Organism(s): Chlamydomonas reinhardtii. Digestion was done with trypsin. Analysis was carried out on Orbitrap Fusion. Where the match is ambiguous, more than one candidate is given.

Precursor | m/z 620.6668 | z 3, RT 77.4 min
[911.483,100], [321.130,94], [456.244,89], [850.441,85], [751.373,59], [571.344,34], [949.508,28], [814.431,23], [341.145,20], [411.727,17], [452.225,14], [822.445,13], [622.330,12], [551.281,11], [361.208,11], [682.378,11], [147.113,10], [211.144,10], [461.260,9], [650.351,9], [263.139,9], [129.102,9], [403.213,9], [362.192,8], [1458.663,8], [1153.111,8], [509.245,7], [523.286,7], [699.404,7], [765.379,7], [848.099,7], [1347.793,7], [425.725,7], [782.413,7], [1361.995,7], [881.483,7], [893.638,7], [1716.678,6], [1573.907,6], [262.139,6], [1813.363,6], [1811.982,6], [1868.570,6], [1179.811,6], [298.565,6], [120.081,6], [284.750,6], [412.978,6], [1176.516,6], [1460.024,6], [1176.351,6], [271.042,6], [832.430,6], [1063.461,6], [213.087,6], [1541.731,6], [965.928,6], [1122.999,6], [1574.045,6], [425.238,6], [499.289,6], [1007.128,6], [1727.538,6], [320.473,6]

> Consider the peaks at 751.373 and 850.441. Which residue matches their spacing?
They sit 99.068 apart, and that matches valine (V) (residue mass 99.068).

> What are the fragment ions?
147.11 is y1 +K | 262.14 is y2 +D | 361.21 is y3 +V | 571.34 is y5 +PL | 699.40 is y6 +Q | 814.43 is y7 +D | 911.48 is y8 +P | 456.24 is y8(2+) | 452.23 is b4 | 509.25 is b5 +G | 622.33 is b6 +L | 751.37 is b7 +E | 850.44 is b8 +V | 425.73 is b8(2+) | 949.51 is b9 +V | 129.10 is y1-H2O | 682.38 is y6-NH3 | 832.43 is b8-H2O | 822.45 is a8 | 211.14 is int PL | 213.09 is int PD | 341.15 is int PDQ | 425.24 is int EVVP | 551.28 is int PDQPL | 650.35 is int PDQPLV

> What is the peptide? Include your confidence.
- TNVHGLEVVPDQPLVDK	99%

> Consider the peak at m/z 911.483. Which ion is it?
m/z 911.483 = y8; the last 8 residues (PDQPLVDK), charge 1+.

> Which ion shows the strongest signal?
m/z 911.483 = y8; the last 8 residues (PDQPLVDK), charge 1+.

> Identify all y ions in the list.
y1, y2, y3, y5, y6, y7 and y8.